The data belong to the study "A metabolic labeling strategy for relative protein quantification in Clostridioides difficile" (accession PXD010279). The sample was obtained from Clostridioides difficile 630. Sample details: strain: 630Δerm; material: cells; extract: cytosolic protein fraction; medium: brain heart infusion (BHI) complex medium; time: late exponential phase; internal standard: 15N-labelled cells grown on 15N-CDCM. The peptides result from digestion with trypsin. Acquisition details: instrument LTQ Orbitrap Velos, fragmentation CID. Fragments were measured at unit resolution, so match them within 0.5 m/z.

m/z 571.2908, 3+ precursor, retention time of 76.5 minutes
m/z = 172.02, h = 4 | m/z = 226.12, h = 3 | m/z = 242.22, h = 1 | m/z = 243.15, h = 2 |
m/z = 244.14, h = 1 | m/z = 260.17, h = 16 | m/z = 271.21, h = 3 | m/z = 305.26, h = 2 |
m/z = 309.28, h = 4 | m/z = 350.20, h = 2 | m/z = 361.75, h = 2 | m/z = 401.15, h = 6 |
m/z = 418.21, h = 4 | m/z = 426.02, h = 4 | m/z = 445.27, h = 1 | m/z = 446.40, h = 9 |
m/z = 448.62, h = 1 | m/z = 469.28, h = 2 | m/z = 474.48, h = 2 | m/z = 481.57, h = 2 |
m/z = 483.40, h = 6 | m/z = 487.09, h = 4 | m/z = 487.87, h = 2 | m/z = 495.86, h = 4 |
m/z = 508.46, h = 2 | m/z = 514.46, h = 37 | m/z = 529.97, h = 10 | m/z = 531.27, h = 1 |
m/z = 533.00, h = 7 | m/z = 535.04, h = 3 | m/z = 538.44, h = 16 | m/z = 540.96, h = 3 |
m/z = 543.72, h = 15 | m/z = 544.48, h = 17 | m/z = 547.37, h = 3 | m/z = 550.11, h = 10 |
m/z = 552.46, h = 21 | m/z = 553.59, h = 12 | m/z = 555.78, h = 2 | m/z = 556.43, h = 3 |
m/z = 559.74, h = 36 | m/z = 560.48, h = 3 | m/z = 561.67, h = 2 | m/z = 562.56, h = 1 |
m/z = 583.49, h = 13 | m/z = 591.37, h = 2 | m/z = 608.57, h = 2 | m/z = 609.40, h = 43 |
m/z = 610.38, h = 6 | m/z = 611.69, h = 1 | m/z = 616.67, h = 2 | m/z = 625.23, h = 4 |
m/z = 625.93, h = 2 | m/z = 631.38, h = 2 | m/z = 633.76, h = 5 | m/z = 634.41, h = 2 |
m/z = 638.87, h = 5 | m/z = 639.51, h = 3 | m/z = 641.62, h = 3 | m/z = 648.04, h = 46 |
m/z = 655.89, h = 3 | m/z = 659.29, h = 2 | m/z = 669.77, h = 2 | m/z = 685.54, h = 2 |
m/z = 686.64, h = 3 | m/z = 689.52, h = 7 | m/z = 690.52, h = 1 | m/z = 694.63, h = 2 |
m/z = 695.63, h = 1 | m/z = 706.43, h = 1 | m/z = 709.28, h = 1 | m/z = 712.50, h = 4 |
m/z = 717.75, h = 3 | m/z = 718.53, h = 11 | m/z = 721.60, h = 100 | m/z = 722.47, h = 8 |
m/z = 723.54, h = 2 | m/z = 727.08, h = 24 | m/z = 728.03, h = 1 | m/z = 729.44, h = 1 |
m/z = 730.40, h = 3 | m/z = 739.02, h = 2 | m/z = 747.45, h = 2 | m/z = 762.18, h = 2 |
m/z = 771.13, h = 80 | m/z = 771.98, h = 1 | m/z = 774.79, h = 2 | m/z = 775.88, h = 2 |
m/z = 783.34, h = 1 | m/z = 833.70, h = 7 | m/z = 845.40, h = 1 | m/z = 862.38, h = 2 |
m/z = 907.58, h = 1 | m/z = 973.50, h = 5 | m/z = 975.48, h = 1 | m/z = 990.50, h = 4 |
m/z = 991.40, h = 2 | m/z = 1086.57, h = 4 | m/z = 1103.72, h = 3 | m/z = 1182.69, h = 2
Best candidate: GNVM(+15.99)ETVDKIYADLK
Posterior probability: 0.99
Mods: oxidation on M4
Chemical formula: C74H122N18O26S
Theoretical neutral mass: 1710.8498 Da
Precursor error: +0.4 ppm
Backbone bonds with an ion: 11 of 14
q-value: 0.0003
Protein's organism: Clostridioides difficile
Precursor neutral mass: 1710.851 Da
Ion assignments: 260.17 y_2, 446.40 y_4, 609.40 y_5, 426.02 y_7(2+), 483.40 y_8(2+), 533.00 y_9(2+), 583.49 y_10(2+), 648.04 y_11(2+), 721.60 y_12(2+), 771.13 y_13(2+), 514.46 y_13(3+), 172.02 b_2, 271.21 b_3, 418.21 b_4, 547.37 b_5, 862.38 b_8, 990.50 b_9, 495.86 b_9(2+), 1103.72 b_10, 633.76 b_11(2+), 727.08 b_13(2+), 401.15 b_4-NH3, 730.40 b_7-NH3, 973.50 b_9-NH3, 1086.57 b_10-NH3, 543.72 b_10-H2O(2+) or b_10-NH3(2+), 552.46 b_10(2+) or y_14(3+), 610.38 y_5 isotope, 991.40 b_9 isotope